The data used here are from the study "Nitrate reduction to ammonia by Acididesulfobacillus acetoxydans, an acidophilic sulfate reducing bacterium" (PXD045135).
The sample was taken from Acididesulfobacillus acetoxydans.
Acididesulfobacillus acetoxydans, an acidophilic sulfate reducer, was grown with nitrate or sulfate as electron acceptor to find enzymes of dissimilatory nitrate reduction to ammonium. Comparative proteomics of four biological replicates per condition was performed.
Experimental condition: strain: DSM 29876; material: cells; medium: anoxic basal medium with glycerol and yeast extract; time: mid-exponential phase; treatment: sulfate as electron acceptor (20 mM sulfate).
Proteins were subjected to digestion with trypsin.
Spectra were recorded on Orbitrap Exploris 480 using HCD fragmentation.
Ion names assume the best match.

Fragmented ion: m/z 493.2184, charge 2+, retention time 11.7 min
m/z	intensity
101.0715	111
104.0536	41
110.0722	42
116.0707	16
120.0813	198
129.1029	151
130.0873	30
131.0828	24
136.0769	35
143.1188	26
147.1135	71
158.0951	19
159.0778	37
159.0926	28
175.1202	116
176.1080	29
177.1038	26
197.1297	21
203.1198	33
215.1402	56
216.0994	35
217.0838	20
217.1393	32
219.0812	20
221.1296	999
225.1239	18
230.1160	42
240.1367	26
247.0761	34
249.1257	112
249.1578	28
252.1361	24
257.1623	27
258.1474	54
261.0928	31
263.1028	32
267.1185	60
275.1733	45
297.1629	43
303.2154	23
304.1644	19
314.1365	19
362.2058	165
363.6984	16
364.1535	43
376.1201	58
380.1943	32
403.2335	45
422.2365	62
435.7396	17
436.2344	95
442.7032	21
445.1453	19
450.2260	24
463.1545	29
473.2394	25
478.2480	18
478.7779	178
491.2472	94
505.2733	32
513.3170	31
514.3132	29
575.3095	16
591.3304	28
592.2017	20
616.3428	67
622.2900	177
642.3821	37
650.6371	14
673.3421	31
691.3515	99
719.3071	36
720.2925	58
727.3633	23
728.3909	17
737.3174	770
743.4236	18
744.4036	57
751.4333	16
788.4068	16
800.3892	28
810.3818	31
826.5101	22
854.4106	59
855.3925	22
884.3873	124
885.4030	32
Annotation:
imm. Q 101.0715
imm. M 104.0536
imm. F 120.0813
y1-H2O 129.1029
y1-NH3 130.0873
y1 147.1135
int(SQ) 216.0994
int(ES) 217.0838
int(DM-CO) 219.0812
a2 221.1296
int(DM) 247.0761
b2 249.1257
y2-H2O 257.1623
y2-NH3 258.1474
int(ME) 261.0928
int(FD) 263.1028
y2 275.1733
y3 362.2058
b3 364.1535
int(DME) 376.1201
int(DMES) 463.1545
y4-H2O 473.2394
y4 491.2472
y5 622.2900
y6-H2O 719.3071
y6-NH3 720.2925
y6 737.3174
y7 884.3873
Best match: TFDMESQK
How sure: probable, 90%
Elemental formula: C41H64N10O16S
Error: +0.0 ppm
Intensity explained: 63%
Cleavages seen: 7 of 7
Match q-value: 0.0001
Protein: Transcription-repair-coupling factor (mfd, A0A8S0XAI6)
Taxon: Acididesulfobacillus acetoxydans
Order not shown by the fragments: none